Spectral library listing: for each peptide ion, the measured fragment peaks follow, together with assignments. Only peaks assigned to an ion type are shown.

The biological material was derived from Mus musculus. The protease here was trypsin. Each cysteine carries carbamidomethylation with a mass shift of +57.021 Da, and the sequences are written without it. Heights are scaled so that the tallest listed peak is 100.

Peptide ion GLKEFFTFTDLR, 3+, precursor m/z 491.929
102.055 3 E immonium
120.081 100 F immonium
143.118 18 a2
158.092 5 y1-NH3
171.113 2 b2
175.119 13 y1
221.128 13 int. FT-CO
231.112 5 int. FT-H2O
240.132 2 int. KE-H2O
249.122 6 int. FT
258.144 3 int. KE
271.177 4 y2-NH3
277.116 2 int. EF
288.203 79 y2
367.695 2 y6-H2O 2+
403.229 11 y3
405.212 3 int. KEF
410.239 2 b4-H2O
428.252 5 b4
504.277 33 y4
547.324 2 a5
552.278 4 int. KEFF
557.306 2 b5-H2O
575.320 11 b5
633.334 4 y5-H2O
651.345 27 y5
722.387 8 b6
734.385 4 y6-H2O
752.391 13 y6
805.431 2 b7-H2O
823.433 3 b7
Confidence: 0.99